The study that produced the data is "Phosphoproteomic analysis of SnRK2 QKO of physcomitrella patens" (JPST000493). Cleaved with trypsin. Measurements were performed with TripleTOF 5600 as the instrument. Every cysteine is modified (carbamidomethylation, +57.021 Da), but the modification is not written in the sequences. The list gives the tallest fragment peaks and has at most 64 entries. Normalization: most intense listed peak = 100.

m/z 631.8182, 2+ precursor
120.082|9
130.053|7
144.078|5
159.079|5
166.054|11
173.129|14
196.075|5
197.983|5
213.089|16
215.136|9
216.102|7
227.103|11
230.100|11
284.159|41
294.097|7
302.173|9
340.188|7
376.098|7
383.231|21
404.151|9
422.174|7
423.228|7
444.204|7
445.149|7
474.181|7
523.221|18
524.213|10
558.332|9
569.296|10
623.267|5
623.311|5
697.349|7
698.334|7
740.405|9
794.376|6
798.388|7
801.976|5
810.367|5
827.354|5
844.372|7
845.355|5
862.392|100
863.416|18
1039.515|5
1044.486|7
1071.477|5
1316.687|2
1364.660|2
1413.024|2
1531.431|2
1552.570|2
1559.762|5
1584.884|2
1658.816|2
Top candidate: SLTVPELTQQM(ox)
Est. probability: 0.99
Modified residues: oxidation on M11 | Theoretical neutral mass: 1261.6224 Da | Intensity explained: 49% | Cleavages seen: 5 of 10 | Neutral mass: 1261.622 Da | Order taken from the database: S1-T3, P5-L7
Fragment ions: y1 (166.054) | y3 (422.174) | y4 (523.221) | y7 (862.392) | b3 (302.173) | b3-18 (284.159) | b4-18 (383.231) | a2 (173.129) | precursor-17^2 (623.311) | internal PE (227.103) | internal PEL (340.188) | internal PELTQ (569.296)